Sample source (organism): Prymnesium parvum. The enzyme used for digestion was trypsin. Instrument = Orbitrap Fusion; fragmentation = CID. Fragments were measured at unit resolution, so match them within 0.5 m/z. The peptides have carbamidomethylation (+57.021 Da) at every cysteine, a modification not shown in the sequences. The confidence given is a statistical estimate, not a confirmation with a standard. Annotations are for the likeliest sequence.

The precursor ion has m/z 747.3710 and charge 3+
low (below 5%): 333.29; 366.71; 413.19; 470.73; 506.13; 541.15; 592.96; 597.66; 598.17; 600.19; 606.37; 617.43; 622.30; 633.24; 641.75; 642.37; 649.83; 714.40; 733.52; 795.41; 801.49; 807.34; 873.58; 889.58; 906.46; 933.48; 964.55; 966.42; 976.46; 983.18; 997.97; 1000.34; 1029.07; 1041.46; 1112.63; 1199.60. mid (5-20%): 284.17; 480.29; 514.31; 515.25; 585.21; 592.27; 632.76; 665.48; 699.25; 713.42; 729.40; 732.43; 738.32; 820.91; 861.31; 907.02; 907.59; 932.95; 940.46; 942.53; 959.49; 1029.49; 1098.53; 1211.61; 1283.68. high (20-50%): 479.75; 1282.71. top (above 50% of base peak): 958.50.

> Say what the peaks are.
366.71 y6²⁺, 413.19 y3, 479.75 y8²⁺, 514.31 y4, 515.25 y9²⁺, 585.21 y5, 606.37 b11²⁺, 649.83 y12²⁺, 713.42 b6, 732.43 y6, 733.52 y6 iso1, 820.91 y15²⁺, 861.31 y7, 889.58 y16²⁺, 932.95 y17²⁺, 940.46 y8-H2O, 942.53 b8, 958.50 y8, 959.49 y8 iso1, 983.18 b18²⁺, 1029.49 y9, 1041.46 b9, 1098.53 b10, 1199.60 y11, 1211.61 b11, 1282.71 b12, 1283.68 b12 iso1

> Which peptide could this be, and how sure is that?
FVESHLNDVGLAPEFATHTR [very high]